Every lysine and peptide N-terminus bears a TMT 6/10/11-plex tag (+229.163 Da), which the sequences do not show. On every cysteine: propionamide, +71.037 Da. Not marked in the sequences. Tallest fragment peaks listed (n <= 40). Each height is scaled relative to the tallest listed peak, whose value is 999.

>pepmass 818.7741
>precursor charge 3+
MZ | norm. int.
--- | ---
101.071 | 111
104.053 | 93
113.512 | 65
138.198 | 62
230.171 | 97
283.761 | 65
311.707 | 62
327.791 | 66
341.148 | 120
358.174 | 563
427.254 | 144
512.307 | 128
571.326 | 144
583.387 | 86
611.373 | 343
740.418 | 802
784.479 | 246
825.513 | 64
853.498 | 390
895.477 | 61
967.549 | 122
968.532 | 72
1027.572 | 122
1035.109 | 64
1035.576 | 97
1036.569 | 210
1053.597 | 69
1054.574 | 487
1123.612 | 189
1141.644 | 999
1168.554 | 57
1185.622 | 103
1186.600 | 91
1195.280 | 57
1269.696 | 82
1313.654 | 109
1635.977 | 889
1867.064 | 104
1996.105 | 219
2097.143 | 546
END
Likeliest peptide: GPAGVELNSMQPVKETPGNA
Posterior probability: 0.99
Chemical formula: C100[13C]8H178N26[15N]2O34S
Theoretical neutral mass: 2453.2990 Da
Mass error: +0.6 ppm
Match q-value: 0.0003
From protein: Solute carrier family 2, facilitated glucose transporter member 3 (Slc2a3, P32037)
Measured neutral mass: 2453.300 Da
Order not shown by the fragments: G1-G4, P12-K14, P17-A20
Labelled peaks: 1141.644 (y9), 740.418 (b6), 358.174 (y4), 2097.143 (b16), 1054.574 (b9), 853.498 (b7), 611.373 (b5), 784.479 (internal PVKET), 1996.105 (b15), 1036.569 (b9-H2O), 571.326 (y9(2+)), 512.307 (b4), 1027.572 (y8-NH3), 967.549 (b8), 341.148 (y4-NH3), 101.071 (immonium Q), 1867.064 (b14), 1185.622 (b10), 230.171 (cleaved tag), 104.053 (immonium M), 1269.696 (y10)

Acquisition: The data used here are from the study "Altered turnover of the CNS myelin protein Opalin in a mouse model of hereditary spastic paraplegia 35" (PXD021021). The sample comes from Mus musculus. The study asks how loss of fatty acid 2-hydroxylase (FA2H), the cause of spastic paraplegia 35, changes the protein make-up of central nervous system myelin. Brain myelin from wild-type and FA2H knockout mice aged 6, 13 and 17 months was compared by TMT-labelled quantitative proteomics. Digest: trypsin. Acquisition was done on LTQ Orbitrap Velos. Where isotope peaks gave a fragment's charge, it was converted to its singly charged m/z.